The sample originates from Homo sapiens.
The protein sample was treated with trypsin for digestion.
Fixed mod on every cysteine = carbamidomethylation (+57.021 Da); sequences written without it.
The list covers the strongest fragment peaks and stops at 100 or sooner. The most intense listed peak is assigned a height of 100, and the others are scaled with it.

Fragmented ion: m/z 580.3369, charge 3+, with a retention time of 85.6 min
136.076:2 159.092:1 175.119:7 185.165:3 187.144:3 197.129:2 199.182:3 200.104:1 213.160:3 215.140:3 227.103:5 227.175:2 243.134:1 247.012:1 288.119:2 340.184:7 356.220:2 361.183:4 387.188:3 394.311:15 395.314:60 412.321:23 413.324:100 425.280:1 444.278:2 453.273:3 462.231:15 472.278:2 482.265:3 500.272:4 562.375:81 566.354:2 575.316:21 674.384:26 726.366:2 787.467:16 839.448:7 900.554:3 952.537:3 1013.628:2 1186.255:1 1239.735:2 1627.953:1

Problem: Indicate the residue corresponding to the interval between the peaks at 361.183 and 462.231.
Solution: Gap: 101.048 | Match: threonine (T) | Residue mass: 101.048

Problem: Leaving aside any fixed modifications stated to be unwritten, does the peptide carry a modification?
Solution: Yes, the peptide is modified: deamidation on Q7.

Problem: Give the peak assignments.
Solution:
175.119 → y1 +R
361.183 → y3 +AD
462.231 → y4 +T
575.316 → y5 +L
674.384 → y6 +V
787.467 → y7 +I
900.554 → y8 +L
1013.628 → y9 +L
1239.735 → y11 +PQ[Deamidated]
215.140 → b2 +IT
500.272 → b5 +EGV
726.366 → b7 +PQ[Deamidated]
839.448 → b8 +L
952.537 → b9 +L
197.129 → b2-H2O
482.265 → b5-H2O
187.144 → a2
472.278 → a5
288.119 → TEG internal
340.184 → PQ[Deamidated]L internal
356.220 → Q[Deamidated]LL internal
387.188 → TEGV internal
453.273 → PQ[Deamidated]LL internal
566.354 → PQ[Deamidated]LLI internal

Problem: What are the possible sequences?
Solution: ITEGVPQ[Deamidated]LLIVLTADR
P(correct): 98%

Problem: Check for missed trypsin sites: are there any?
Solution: Zero.

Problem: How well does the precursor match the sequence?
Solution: Error in ppm: +0.7 (calculated m/z 580.3365).

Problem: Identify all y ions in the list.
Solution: y1, y3, y4, y5, y6, y7, y8, y9 and y11.